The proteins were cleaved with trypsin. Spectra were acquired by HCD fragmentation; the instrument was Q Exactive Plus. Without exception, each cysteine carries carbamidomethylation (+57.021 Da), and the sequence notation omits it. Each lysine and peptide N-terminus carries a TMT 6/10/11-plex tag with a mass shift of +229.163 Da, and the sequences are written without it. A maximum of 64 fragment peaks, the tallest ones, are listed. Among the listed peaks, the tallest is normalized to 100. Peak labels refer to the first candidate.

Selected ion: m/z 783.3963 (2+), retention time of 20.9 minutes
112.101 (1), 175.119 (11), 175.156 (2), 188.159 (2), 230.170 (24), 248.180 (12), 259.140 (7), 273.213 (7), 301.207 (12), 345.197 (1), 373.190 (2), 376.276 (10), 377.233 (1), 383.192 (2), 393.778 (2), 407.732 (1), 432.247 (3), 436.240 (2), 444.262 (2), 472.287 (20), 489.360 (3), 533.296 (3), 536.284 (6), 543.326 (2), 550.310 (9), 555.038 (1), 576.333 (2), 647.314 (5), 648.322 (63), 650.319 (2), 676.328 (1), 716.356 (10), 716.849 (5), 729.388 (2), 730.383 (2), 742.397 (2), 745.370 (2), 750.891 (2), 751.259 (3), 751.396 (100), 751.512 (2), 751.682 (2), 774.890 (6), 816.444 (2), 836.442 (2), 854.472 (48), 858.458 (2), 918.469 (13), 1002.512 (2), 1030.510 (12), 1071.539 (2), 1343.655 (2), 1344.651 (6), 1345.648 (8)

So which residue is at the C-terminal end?
Arginine (R)

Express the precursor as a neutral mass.
Evaluating 2 × (m/z − 1.00728) gives 1564.778 Da.

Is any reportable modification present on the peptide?
Yes (oxidation on M9).

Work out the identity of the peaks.
y1 175.12, cleaved tag 230.17, y2-NH3 259.14, a1 273.21, b1 301.21, int. DPLG 383.19, b2 432.25, y4-CH4SO 472.29, b3 533.30, y4 536.28, b4 648.32, b5 745.37, parent-CH4SO++ 751.40, parent-NH3++ 774.89, y8-CH4SO 854.47, b6 858.46, y8 918.47, a8 1002.51, b8 1030.51

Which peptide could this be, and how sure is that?
AMTDPLGDM[Oxidation]LTR, 99%